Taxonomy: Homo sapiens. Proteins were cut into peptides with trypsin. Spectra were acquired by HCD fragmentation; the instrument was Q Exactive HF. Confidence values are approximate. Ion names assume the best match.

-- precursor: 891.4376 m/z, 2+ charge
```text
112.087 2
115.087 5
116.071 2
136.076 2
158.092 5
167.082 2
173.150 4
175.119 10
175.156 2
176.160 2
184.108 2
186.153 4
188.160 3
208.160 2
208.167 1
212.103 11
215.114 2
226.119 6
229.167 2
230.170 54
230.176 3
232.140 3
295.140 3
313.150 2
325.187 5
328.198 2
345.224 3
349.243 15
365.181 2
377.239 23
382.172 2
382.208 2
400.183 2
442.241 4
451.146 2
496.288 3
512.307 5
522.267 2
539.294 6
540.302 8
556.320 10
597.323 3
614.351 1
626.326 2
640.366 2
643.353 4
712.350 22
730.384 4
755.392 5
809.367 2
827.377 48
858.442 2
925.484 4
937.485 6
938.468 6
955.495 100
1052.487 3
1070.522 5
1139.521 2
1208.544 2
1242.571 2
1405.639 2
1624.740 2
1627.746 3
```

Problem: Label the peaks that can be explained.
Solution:
| m/z | ion |
|---|---|
| 175.119 | y1 +R |
| 232.140 | y2 +G |
| 345.224 | y3 +L |
| 556.320 | y5 +PN |
| 643.353 | y6 +S |
| 730.384 | y7 +S |
| 858.442 | y8 +Q |
| 955.495 | y9 +P |
| 1070.522 | y10 +D |
| 1242.571 | y12 +GD |
| 1405.639 | y13 +Y |
| 377.239 | b1 +[TMT6plex]-F |
| 540.302 | b2 +Y |
| 597.323 | b3 +G |
| 712.350 | b4 +D |
| 827.377 | b5 +D |
| 1052.487 | b7 +PQ |
| 1139.521 | b8 +S |
| 158.092 | y1-NH3 |
| 215.114 | y2-NH3 |
| 328.198 | y3-NH3 |
| 442.241 | y4-NH3 |
| 539.294 | y5-NH3 |
| 626.326 | y6-NH3 |
| 937.485 | y9-H2O |
| 938.468 | y9-NH3 |
| 809.367 | b5-H2O |
| 1208.544 | b9-H2O |
| 349.243 | a1 |
| 512.307 | a2 |
| 184.108 | int PN-CO |
| 212.103 | int PN |
| 226.119 | int PQ |
| 295.140 | int PQS-H2O |
| 313.150 | int PQS |
| 325.187 | int PNL |
| 382.208 | int PNLG |
| 400.183 | int PQSS |
| 451.146 | int YGDD |
| 112.087 | Imm-R-NH3 |
| 136.076 | Imm-Y |
| 230.170 | intact tag |

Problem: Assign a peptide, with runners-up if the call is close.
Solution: [TMT6plex]-FYGDDPQSSPNLGR
Match confidence: 99%

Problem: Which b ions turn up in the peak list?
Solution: b1, b2, b3, b4, b5, b7 and b8.

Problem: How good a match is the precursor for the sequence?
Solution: Calculated m/z: 891.4364; error: +1.3 ppm.

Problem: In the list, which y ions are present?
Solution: y1, y2, y3, y5, y6, y7, y8, y9, y10, y12 and y13.

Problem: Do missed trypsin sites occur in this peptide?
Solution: None present.